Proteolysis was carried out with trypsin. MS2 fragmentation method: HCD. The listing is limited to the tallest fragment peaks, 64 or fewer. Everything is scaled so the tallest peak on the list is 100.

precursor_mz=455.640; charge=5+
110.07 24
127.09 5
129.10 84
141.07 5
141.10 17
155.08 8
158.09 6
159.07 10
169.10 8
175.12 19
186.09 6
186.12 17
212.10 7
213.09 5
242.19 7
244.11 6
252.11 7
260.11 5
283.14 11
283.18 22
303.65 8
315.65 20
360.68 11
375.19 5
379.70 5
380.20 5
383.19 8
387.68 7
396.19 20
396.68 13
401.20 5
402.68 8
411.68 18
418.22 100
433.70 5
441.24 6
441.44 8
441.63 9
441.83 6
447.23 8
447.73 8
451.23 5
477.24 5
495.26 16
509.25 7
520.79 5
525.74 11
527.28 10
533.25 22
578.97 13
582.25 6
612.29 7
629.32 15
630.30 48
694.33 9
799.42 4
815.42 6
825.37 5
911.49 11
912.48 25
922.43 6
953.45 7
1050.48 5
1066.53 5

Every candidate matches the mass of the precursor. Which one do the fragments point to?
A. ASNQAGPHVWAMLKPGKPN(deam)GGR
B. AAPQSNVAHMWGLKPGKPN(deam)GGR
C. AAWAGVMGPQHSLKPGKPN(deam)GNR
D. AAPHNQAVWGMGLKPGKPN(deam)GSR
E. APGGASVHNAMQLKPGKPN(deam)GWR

The answer is E.

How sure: confident, 99%
Peak annotations:
  110.07 H immonium
  127.09 internal-PG-CO
  141.10 a2+
  155.08 internal-PG
  158.09 y1-NH3+
  169.10 b2+
  175.12 y1+
  186.09 internal-NA
  186.12 internal-GK
  212.10 internal-PGG
  213.09 internal-PN(deam)
  242.19 internal-LK
  244.11 internal-GW
  252.11 internal-HN
  260.11 internal-MQ
  283.14 b4+
  283.18 internal-KPG
  315.65 y5++
  379.70 y6++
  387.68 b9-NH3++
  396.19 b9++
  401.20 y3-NH3+
  418.22 y3+
  441.44 y21^5
  441.63 y21^5 M+1
  441.83 y21^5 M+2
  495.26 internal-PGKPN(deam)
  520.79 y9++
  533.25 y4+
  578.97 y15+++
  630.30 y5+
  799.42 y14++
  815.42 y7+
  912.48 y8+